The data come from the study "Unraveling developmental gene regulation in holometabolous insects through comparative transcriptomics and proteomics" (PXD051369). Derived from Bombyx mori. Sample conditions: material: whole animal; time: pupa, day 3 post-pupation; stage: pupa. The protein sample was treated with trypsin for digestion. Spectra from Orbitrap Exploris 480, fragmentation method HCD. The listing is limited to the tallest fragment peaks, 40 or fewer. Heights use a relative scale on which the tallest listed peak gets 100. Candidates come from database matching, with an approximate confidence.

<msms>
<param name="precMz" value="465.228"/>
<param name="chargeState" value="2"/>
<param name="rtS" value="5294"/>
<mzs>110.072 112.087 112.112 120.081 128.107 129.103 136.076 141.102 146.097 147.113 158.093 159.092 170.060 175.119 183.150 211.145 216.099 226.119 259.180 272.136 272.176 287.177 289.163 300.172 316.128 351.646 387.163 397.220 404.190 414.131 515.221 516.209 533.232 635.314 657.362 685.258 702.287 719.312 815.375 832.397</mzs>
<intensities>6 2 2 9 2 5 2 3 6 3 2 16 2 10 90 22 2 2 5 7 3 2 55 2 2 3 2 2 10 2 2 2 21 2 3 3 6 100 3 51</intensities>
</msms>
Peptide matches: {"PIWEDNR": 0.99}
Modifications: none
Chemical formula: C41H60N12O13
Theoretical neutral mass: 928.4403 Da
Protein: Microvitellogenin-like (A0A8R2DPG3)
Protein positions: 154-160
Precursor neutral mass: 928.441 Da
Cleavage: one end was not made by the enzyme
Peak labels:
| m/z | ion |
|---|---|
| 175.119 | y(1)+ |
| 289.163 | y(2)+ |
| 404.190 | y(3)+ |
| 533.232 | y(4)+ |
| 719.312 | y(5)+ |
| 832.397 | y(6)+ |
| 211.145 | b(2)+ |
| 397.220 | b(3)+ |
| 158.093 | y(1)-NH3+ |
| 272.136 | y(2)-NH3+ |
| 387.163 | y(3)-NH3+ |
| 515.221 | y(4)-H2O+ |
| 516.209 | y(4)-NH3+ |
| 702.287 | y(5)-NH3+ |
| 351.646 | y(5)-NH3++ |
| 815.375 | y(6)-NH3+ |
| 183.150 | a(2)+ |
| 272.176 | internal-IW-CO |
| 300.172 | internal-IW |
| 316.128 | internal-WE |
| 112.087 | Imm-R-NH3 |
| 159.092 | Imm-W |